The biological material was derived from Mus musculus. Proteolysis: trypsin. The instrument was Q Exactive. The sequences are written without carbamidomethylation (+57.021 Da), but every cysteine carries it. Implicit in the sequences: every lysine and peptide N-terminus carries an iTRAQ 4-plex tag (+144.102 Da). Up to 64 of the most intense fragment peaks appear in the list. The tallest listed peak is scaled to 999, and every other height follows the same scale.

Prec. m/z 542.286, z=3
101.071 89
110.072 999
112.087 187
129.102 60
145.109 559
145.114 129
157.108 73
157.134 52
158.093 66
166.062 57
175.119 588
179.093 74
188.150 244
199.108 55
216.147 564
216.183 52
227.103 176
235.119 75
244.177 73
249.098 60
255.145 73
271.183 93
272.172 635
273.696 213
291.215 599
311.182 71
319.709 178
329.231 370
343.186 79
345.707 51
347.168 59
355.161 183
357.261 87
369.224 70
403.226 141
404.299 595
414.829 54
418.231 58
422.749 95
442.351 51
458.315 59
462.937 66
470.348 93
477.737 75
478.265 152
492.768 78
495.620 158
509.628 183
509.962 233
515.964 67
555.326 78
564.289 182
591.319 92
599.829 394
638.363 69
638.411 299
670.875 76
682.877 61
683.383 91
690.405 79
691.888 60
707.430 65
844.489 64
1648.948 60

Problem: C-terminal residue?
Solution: K, lysine.

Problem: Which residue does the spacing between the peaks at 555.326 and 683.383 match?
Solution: Delta = 128.057; match: glutamine (Q) (residue mass 128.059).

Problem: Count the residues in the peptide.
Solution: Its length is 11 residues.

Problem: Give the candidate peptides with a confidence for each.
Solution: AIPEQHS[Phospho]PHLK (almost certain)

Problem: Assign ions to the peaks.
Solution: y1 = 291.22 | y2 = 404.30 | y3++ = 271.18 | y4 = 638.41 | y4++ = 319.71 | b1 = 216.15 | b2 = 329.23 | b4 = 555.33 | b5 = 683.38 | y5-H3PO4 = 707.43 | y6-H3PO4 = 844.49 | y6-H3PO4++ = 422.75 | y9-H3PO4++ = 599.83 | a1 = 188.15 | precursor-H3PO4+++ = 509.63 | internal PE-CO = 199.11 | internal PE = 227.10 | internal PH = 235.12 | internal PEQ = 355.16 | imm(Q) = 101.07 | imm(H) = 110.07 | tag ion = 145.11 | precursor-H3PO4+++ isotope = 509.96

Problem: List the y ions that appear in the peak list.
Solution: y1, y2, y3 and y4.